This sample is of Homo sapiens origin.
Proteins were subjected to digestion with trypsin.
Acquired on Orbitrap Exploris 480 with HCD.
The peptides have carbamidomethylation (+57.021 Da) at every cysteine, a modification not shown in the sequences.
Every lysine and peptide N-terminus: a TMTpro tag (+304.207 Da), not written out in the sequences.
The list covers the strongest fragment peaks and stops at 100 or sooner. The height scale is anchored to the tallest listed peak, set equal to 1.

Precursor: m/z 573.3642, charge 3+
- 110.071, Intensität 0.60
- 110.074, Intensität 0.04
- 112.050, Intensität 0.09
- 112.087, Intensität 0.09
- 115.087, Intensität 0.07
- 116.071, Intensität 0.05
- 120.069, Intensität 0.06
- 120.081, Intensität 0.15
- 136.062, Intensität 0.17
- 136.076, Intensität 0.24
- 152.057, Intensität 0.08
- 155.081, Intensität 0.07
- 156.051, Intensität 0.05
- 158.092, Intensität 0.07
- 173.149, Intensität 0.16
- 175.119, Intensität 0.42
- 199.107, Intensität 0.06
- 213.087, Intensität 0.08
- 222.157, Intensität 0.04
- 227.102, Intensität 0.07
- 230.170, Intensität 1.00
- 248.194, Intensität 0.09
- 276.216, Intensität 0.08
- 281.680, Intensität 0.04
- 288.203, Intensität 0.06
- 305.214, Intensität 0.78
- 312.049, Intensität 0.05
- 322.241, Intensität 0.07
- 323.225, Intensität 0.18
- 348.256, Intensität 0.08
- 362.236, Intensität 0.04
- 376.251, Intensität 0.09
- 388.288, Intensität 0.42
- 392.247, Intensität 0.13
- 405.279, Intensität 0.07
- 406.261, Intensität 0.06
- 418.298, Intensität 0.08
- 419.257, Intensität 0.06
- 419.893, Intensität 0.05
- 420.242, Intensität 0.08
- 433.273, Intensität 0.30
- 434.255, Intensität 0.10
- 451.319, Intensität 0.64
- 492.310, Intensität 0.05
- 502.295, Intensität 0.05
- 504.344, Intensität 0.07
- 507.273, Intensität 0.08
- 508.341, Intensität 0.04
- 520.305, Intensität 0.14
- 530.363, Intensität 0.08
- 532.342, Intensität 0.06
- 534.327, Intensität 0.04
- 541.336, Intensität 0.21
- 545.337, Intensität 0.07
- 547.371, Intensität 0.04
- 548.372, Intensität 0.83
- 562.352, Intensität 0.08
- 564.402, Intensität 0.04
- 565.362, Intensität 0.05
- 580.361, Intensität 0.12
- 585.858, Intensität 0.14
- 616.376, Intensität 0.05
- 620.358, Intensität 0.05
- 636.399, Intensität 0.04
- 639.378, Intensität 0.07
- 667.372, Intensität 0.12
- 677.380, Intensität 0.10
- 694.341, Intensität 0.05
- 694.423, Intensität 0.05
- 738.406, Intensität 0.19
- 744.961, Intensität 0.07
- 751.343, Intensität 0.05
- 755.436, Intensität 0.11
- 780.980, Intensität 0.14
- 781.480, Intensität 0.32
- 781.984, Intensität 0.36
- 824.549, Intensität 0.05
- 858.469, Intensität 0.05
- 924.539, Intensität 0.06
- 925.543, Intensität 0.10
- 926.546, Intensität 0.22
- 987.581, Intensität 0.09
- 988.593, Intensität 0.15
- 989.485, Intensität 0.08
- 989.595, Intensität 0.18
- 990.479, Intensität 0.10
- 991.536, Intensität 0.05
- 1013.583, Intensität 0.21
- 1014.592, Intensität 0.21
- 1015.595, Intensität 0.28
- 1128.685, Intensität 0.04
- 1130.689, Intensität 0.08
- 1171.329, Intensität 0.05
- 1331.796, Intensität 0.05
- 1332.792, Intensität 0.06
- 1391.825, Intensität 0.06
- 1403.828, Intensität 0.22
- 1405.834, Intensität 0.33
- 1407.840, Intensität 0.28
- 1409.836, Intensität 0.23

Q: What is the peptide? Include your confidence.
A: QSFAKPK (confidence 99%)

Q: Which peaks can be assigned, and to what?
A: 451.319 y1 | 548.372 y2 | 433.273 b1 | 520.305 b2 | 667.372 b3 | 738.406 b4 | 585.858 b5++ | 530.363 y2-H2O | 502.295 b2-H2O | 405.279 a1 | 492.310 a2 | 639.378 a3 | 120.081 imm(F) | 305.214 cleaved tag

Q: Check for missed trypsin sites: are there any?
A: No, none.

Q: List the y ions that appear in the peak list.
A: y1 and y2.

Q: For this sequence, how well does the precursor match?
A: The calculated m/z is 573.3642, so the error is 0.0 ppm.